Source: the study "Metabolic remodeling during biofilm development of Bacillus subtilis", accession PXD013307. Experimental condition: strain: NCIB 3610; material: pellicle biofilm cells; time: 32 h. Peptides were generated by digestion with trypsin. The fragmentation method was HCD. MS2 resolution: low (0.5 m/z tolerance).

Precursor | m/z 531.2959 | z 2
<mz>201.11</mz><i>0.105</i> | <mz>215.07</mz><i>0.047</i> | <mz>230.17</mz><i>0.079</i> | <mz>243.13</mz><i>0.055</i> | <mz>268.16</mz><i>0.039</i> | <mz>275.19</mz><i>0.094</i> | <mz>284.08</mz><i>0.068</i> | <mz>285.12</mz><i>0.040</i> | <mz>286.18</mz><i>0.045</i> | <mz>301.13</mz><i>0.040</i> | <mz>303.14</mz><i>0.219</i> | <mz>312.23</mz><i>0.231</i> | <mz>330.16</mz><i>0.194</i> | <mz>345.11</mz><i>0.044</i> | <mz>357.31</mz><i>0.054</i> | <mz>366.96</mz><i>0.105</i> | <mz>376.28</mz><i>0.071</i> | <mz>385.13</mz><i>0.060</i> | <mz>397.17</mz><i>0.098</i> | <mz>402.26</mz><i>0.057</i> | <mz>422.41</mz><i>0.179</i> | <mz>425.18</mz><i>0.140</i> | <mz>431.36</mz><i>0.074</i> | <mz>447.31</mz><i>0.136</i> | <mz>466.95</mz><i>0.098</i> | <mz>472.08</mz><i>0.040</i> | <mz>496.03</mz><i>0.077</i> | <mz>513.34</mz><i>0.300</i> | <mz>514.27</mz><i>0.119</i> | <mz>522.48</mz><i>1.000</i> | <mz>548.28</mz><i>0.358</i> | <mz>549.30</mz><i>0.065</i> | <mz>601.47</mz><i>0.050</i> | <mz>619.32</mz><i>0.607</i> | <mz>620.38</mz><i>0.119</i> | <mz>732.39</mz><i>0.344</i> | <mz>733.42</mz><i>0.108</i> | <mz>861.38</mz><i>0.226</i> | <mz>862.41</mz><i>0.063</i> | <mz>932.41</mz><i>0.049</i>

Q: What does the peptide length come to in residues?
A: The peptide is 10 residues long.

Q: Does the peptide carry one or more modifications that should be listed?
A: No, there is none to report.

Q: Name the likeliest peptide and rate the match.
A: EAELATATKK 99%

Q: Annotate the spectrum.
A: b2+ 201.11, y2+ 275.19, b3-H2O+ 312.23, b3+ 330.16, y7++ 366.96, y3+ 376.28, y8-H2O++ 422.41, b4-H2O+ 425.18, y8++ 431.36, y4+ 447.31, y9++ 466.95, b5+ 514.27, precursor-H2O++ 522.48, y5+ 548.28, y5+ iso1 549.30, y6-H2O+ 601.47, y6+ 619.32, y6+ iso1 620.38, y7+ 732.39, y7+ iso1 733.42, y8+ 861.38, y8+ iso1 862.41, y9+ 932.41